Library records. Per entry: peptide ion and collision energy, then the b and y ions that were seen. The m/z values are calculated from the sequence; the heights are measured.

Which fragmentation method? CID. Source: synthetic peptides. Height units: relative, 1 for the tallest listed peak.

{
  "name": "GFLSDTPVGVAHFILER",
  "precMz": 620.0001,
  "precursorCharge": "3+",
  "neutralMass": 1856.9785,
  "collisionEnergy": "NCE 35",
  "peak_list": [[205.097,0.070,"b2"],[318.181,0.080,"b3"],[405.213,0.040,"b4"],[443.251,0.020,"y7^2"],[520.240,0.020,"b5"],[521.296,0.040,"y9^2"],[669.880,0.180,"y12^2"],[718.341,0.030,"b7"],[727.394,0.290,"y13^2"],[770.910,1.000,"y14^2"],[814.457,0.010,"y6"],[827.452,0.720,"y15^2"],[885.494,0.020,"y7"]]
}

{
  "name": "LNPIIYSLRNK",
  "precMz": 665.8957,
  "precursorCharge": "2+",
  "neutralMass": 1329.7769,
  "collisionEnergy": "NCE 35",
  "peak_list": [[228.134,0.030,"b2"],[325.187,0.020,"b3"],[417.257,0.020,"y3"],[438.271,0.040,"b4"],[447.264,0.020,"y7^2"],[530.341,0.020,"y4"],[551.355,0.040,"b5"],[552.332,1.000,"y9^2"],[609.354,0.080,"y10^2"],[617.373,0.080,"y5"],[714.419,0.010,"b6"],[780.436,0.210,"y6"],[893.520,0.170,"y7"],[1006.604,0.020,"y8"],[1070.636,0.030,"b9"],[1103.657,0.100,"y9"],[1184.679,0.020,"b10"]]
}

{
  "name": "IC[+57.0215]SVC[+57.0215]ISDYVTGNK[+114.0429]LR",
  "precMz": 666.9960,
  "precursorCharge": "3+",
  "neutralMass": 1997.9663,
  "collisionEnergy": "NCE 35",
  "peak_list": [[274.122,0.090,"b2"],[288.203,0.050,"y2"],[322.696,0.010,"y4^2"],[351.206,0.020,"y5^2"],[361.154,0.030,"b3"],[401.730,0.070,"y6^2"],[451.264,0.030,"y7^2"],[460.222,0.030,"b4"],[530.341,0.060,"y3"],[532.796,0.060,"y8^2"],[590.309,0.050,"y9^2"],[620.253,0.040,"b5"],[633.826,0.070,"y10^2"],[644.384,0.120,"y4"],[690.367,0.030,"y11^2"],[701.405,0.180,"y5"],[733.337,0.050,"b6"],[770.383,0.220,"y12^2"],[802.453,0.310,"y6"],[819.917,0.090,"y13^2"],[820.369,0.090,"b7"],[856.393,0.040,"b14^2"],[863.433,1.000,"y14^2"],[901.521,0.070,"y7"],[912.935,0.050,"b15^2"],[935.396,0.150,"b8"],[943.448,0.220,"y15^2"],[1064.585,0.020,"y8"],[1098.459,0.070,"b9"],[1179.612,0.020,"y9"],[1197.528,0.020,"b10"],[1266.644,0.020,"y10"]]
}

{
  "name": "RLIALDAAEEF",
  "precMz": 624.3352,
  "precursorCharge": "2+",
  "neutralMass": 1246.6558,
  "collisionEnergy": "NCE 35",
  "peak_list": [[295.129,0.090,"y2"],[377.235,0.030,"b7^2"],[383.277,0.080,"b3"],[412.753,0.090,"b8^2"],[424.171,0.060,"y3"],[454.314,0.060,"b4"],[477.274,0.300,"b9^2"],[495.209,0.060,"y4"],[541.796,1.000,"b10^2"],[566.246,0.050,"y5"],[567.398,0.310,"b5"],[681.273,0.120,"y6"],[682.425,0.130,"b6"],[753.462,0.210,"b7"],[794.357,0.040,"y7"],[824.499,0.370,"b8"],[865.394,0.050,"y8"],[953.541,0.540,"b9"],[1082.584,0.300,"b10"]]
}

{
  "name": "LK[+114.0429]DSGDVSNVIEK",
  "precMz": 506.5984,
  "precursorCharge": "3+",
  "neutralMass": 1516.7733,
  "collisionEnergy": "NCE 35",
  "peak_list": [[147.113,0.030,"y1"],[244.658,0.010,"y4^2"],[276.155,0.100,"y2"],[301.679,0.020,"y5^2"],[308.158,0.010,"b5^2"],[345.195,0.250,"y6^2"],[356.229,0.080,"b2"],[365.672,0.150,"b6^2"],[389.239,0.210,"y3"],[394.729,0.370,"y7^2"],[415.206,0.680,"b7^2"],[452.243,0.060,"y8^2"],[458.722,0.300,"b8^2"],[471.256,0.070,"b3"],[480.753,0.040,"y9^2"],[488.308,0.600,"y4"],[515.744,0.030,"b9^2"],[558.288,0.050,"b4"],[565.278,0.140,"b10^2"],[581.783,0.050,"y11^2"],[602.351,0.310,"y5"],[615.310,0.050,"b5"],[621.820,0.210,"b11^2"],[686.341,0.330,"b12^2"],[689.383,1.000,"y6"],[730.337,0.530,"b6"],[788.451,0.080,"y7"],[829.405,0.140,"b7"]]
}

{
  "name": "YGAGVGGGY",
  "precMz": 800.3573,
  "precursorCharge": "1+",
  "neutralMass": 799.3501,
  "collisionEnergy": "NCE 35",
  "peak_list": [[239.103,0.030,"y2"],[292.129,0.030,"b3"],[296.124,0.060,"y3"],[349.151,0.150,"b4"],[353.146,0.170,"y4"],[448.219,1.000,"b5"],[452.214,0.330,"y5"],[505.241,0.250,"b6"],[509.235,0.610,"y6"],[562.262,0.230,"b7"],[580.273,0.700,"y7"],[619.283,0.380,"b8"],[637.294,0.250,"y8"]]
}

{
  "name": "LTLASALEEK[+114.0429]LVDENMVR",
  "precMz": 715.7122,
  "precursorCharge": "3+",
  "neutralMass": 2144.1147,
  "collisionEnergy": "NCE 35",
  "peak_list": [[215.139,0.070,"b2"],[274.187,0.040,"y2"],[324.660,0.010,"y5^2"],[328.223,0.020,"b3"],[382.174,0.010,"y6^2"],[399.260,0.070,"b4"],[405.228,0.030,"y3"],[431.708,0.040,"y7^2"],[486.292,0.040,"b5"],[488.250,0.040,"y8^2"],[519.271,0.080,"y4"],[557.329,0.070,"b6"],[585.822,0.100,"b10^2"],[609.319,0.080,"y9^2"],[642.364,0.060,"b11^2"],[648.313,0.150,"y5"],[670.413,0.070,"b7"],[673.840,0.090,"y10^2"],[691.898,0.090,"b12^2"],[738.362,0.130,"y11^2"],[749.412,0.050,"b13^2"],[763.340,0.430,"y6"],[794.904,0.300,"y12^2"],[799.456,0.050,"b8"],[813.933,0.020,"b14^2"],[830.422,0.180,"y13^2"],[862.409,0.260,"y7"],[870.954,0.050,"b15^2"],[873.938,0.960,"y14^2"],[909.457,1.000,"y15^2"],[928.499,0.040,"b9"],[936.475,0.040,"b16^2"],[965.999,0.920,"y16^2"],[975.493,0.060,"y8"],[986.009,0.030,"b17^2"],[1016.523,0.290,"y17^2"],[1170.636,0.040,"b10"],[1283.721,0.040,"b11"]]
}

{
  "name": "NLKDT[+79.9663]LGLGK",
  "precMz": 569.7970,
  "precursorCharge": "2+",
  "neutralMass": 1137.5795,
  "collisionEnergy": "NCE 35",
  "peak_list": [[204.134,0.210,"y2"],[228.134,0.180,"b2"],[244.166,0.090,"y5^2"],[317.218,0.120,"y3"],[334.673,0.020,"y6^2"],[356.229,0.070,"b3"],[374.240,0.590,"y4"],[383.181,0.030,"b6^2"],[392.186,0.010,"y7^2"],[411.691,0.050,"b7^2"],[456.234,0.800,"y8^2"],[468.234,0.100,"b8^2"],[471.256,0.320,"b4"],[487.324,0.780,"y5"],[496.744,0.120,"b9^2"],[512.776,1.000,"y9^2"],[652.270,0.140,"b5"],[668.338,0.230,"y6"],[765.354,0.150,"b6"],[783.365,0.590,"y7"],[822.376,0.050,"b7"],[911.460,0.630,"y8"],[935.460,0.110,"b8"],[992.481,0.090,"b9"]]
}

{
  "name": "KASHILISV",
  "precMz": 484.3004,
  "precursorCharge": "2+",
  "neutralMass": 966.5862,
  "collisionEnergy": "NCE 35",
  "peak_list": [[200.139,0.010,"b2"],[205.118,0.530,"y2"],[269.161,0.010,"b5^2"],[287.171,0.010,"b3"],[318.202,0.130,"y3"],[325.703,0.140,"b6^2"],[382.245,0.650,"b7^2"],[424.230,0.080,"b4"],[425.761,1.000,"b8^2"],[431.286,0.100,"y4"],[537.314,0.250,"b5"],[544.370,0.030,"y5"],[650.398,0.440,"b6"],[681.429,0.020,"y6"],[763.482,0.980,"b7"],[768.461,0.020,"y7"],[839.499,0.040,"y8"],[850.515,0.080,"b8"]]
}

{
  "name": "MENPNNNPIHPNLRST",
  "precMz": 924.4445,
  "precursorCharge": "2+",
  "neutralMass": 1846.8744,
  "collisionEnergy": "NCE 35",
  "peak_list": [[363.199,0.020,"y3"],[375.133,0.020,"b3"],[476.283,0.020,"y4"],[586.229,0.020,"b5"],[590.326,0.030,"y5"],[629.785,0.020,"b11^2"],[631.834,0.020,"y11^2"],[687.378,1.000,"y6"],[688.855,0.400,"y12^2"],[700.272,0.030,"b6"],[737.381,0.320,"y13^2"],[743.349,0.010,"b13^2"],[794.403,0.280,"y14^2"],[814.315,0.100,"b7"],[821.399,0.140,"b14^2"],[824.437,0.320,"y7"],[858.924,0.020,"y15^2"],[864.915,0.160,"b15^2"],[911.368,0.010,"b8"],[937.521,0.010,"y8"],[1024.452,0.070,"b9"],[1034.574,0.240,"y9"],[1148.617,0.060,"y10"],[1161.511,0.570,"b10"],[1258.563,0.010,"b11"],[1262.660,0.020,"y11"],[1372.606,0.010,"b12"],[1473.756,0.030,"y13"],[1485.690,0.020,"b13"]]
}

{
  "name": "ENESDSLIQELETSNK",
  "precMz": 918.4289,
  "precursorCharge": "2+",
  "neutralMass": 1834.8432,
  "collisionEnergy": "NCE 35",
  "peak_list": [[348.188,0.087,"y3"],[449.235,0.304,"y4"],[578.278,0.435,"y5"],[691.362,0.348,"y6"],[775.310,0.130,"b7"],[820.405,0.435,"y7"],[853.908,0.043,"y15^2"],[888.395,0.304,"b8"],[948.463,1.000,"y8"],[1016.453,0.130,"b9"],[1061.547,0.739,"y9"],[1145.496,0.130,"b10"],[1174.631,0.174,"y10"],[1258.580,0.174,"b11"],[1261.663,0.261,"y11"],[1376.690,0.130,"y12"],[1387.622,0.174,"b12"],[1463.722,0.174,"y13"],[1488.670,0.087,"b13"]]
}